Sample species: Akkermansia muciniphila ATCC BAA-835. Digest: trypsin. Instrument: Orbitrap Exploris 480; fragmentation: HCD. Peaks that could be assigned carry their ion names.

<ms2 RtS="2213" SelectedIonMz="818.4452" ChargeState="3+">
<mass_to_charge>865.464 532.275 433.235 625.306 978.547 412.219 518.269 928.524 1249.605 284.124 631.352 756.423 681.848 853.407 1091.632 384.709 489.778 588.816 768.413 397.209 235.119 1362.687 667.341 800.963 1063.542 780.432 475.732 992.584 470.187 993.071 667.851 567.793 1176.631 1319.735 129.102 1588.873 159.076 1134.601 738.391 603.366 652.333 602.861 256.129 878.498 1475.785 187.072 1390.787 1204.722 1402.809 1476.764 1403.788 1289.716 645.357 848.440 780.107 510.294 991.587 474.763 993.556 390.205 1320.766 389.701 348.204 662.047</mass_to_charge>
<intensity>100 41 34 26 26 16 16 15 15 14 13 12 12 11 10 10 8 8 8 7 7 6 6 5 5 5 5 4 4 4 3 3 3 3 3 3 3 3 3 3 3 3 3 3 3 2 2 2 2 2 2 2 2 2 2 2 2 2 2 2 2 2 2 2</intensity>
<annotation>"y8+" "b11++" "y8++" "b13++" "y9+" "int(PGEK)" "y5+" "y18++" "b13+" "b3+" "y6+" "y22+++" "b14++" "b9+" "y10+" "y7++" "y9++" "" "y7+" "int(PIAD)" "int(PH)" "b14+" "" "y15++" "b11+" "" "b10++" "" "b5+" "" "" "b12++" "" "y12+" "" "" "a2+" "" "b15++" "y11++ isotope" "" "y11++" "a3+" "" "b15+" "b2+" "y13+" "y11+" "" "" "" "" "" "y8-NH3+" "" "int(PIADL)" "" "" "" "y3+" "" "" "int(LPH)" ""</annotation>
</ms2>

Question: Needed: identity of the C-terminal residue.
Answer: Arginine (R).

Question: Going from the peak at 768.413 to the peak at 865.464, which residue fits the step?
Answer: They sit 97.051 apart, and that matches proline (P) (residue mass 97.053).

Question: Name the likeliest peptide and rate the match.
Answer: DAPGEKPSAPIADLILPHLGANTR
Estimated confidence: 99%